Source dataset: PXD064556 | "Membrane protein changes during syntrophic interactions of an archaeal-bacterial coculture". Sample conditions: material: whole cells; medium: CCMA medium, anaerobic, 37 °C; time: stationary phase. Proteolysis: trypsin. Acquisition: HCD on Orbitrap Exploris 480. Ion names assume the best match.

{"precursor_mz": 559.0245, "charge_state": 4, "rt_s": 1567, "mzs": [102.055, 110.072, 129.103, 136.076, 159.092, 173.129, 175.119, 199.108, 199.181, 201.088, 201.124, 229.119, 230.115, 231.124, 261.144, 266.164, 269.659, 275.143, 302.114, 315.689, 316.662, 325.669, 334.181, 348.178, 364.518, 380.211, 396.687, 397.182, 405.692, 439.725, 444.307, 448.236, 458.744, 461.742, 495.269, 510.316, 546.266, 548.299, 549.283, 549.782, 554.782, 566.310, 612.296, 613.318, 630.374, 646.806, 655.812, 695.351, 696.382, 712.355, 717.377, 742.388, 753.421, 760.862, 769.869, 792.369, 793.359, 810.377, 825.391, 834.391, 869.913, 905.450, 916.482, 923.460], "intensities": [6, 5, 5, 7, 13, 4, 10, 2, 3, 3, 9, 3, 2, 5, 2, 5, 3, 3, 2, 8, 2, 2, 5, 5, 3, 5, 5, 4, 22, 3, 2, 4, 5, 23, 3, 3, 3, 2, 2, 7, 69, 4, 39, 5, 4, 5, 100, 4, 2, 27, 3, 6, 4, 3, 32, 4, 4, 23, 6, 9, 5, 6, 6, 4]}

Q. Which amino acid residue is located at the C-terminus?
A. Arginine [R].

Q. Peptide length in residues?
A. The peptide is 18 residues long.

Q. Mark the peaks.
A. 102.055 (imm E), 110.072 (imm H), 136.076 (imm Y), 159.092 (imm W), 173.129 (int LS-CO), 175.119 (y1+), 201.088 (int AE), 201.124 (int LS), 229.119 (int DL), 230.115 (int TQ), 266.164 (b2+), 275.143 (b5-NH3++), 302.114 (int DW), 315.689 (y5++), 348.178 (b6++), 380.211 (y6++), 396.687 (b7-H2O++), 397.182 (b7-NH3++), 405.692 (b7++), 444.307 (y3+), 461.742 (y7++), 495.269 (b4+), 546.266 (y8-NH3++), 548.299 (b5-H2O+), 549.283 (b5-NH3+), 554.782 (y8++), 566.310 (b5+), 612.296 (y9++), 630.374 (y5+), 646.806 (y10-H2O++), 655.812 (y10++), 695.351 (b6+), 712.355 (y11++), 742.388 (y6-NH3+), 760.862 (y12-H2O++), 769.869 (y12++), 792.369 (b7-H2O+), 810.377 (b7+), 825.391 (y13-H2O++), 834.391 (y13++), 869.913 (y14++), 905.450 (b8-H2O+), 923.460 (b8+)

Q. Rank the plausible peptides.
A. KHTQAEDLSDWYEGELRR
Estimated probability: 0.99

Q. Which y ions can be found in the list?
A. y1, y3, y5, y6, y7, y8, y9, y10, y11, y12, y13 and y14.

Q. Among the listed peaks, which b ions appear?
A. b2, b4, b5, b6, b7 and b8.